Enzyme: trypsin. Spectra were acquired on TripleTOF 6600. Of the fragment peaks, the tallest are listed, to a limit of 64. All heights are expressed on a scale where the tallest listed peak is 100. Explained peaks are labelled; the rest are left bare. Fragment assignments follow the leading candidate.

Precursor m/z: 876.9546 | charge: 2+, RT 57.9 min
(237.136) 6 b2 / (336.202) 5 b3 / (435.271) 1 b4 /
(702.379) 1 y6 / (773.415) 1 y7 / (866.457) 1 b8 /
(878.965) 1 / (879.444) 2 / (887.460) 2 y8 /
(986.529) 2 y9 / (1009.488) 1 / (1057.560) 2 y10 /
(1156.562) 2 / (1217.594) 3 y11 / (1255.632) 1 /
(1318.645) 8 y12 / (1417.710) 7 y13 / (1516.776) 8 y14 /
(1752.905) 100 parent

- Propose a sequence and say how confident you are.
  VHVVTC(cam)AVNAAQNIEK
Match probability: 0.99
Other possibilities: -

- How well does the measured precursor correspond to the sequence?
  The m/z calculates to 876.9567, so the error is -2.4 ppm.

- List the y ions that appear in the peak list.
  y6, y7, y8, y9, y10, y11, y12, y13 and y14.

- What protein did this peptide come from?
  Cell division protein FtsA (ftsA_1, A0A5E7BHH1), residues 158 to 173; the same sequence is also encoded elsewhere (other genes: 2).

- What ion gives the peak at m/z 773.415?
  The peak at m/z 773.415 is assigned to y7, which represents the last 7 residues (AAQNIEK), charge 1+.